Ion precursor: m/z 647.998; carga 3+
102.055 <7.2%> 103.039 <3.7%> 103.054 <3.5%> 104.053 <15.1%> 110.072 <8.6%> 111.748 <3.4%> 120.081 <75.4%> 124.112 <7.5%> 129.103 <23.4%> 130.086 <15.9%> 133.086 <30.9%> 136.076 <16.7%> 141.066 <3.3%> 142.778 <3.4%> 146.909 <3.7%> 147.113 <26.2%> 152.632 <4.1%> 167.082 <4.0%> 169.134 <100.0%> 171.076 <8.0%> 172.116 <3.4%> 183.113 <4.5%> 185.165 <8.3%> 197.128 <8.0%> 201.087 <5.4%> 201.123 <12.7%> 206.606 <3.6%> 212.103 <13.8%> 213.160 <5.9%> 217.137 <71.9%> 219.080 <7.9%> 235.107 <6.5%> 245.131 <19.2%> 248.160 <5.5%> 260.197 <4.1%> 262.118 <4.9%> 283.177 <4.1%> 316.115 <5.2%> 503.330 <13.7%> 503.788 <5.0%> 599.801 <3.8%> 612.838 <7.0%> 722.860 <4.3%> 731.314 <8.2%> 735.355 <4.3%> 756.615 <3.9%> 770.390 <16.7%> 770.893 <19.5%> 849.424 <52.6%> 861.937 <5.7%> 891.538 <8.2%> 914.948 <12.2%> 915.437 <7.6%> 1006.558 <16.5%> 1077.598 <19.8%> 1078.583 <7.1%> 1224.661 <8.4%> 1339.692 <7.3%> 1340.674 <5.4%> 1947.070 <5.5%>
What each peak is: 147.113 -> y1, 248.160 -> y2, 503.330 -> y4, 891.538 -> y7, 1006.558 -> y8, 503.788 -> y8++, 1077.598 -> y9, 1224.661 -> y10, 612.838 -> y10++, 1339.692 -> y11, 770.390 -> y13++, 849.424 -> y15++, 914.948 -> y16++, 245.131 -> b2, 129.103 -> y1-H2O, 130.086 -> y1-NH3, 217.137 -> a2, 183.113 -> int(VT-H2O), 201.087 -> int(AE), 201.123 -> int(VT), 316.115 -> int(AED), 102.055 -> immonium E, 104.053 -> immonium M, 120.081 -> immonium F, 770.893 -> y13++ M+1
Peptide call: LMGTAEDFADQFLRVTK
Estimated probability: 0.99
Competing matches: nothing close
Modifications: none
Chemical formula: C86H136N22O27S
Theoretical neutral mass: 1940.9666 Da
Explained intensity: 59%
Protein: Surfeit locus protein 4 (SURF4, O15260)
Location: 6-22
Taxon: Homo sapiens
Order taken from the database: G3-T4, A5-E6, Q11-L13, R14-V15

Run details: The sample originates from Homo sapiens. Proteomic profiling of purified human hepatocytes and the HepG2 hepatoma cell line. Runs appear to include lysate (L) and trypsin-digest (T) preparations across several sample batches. Peptides were fragmented with HCD.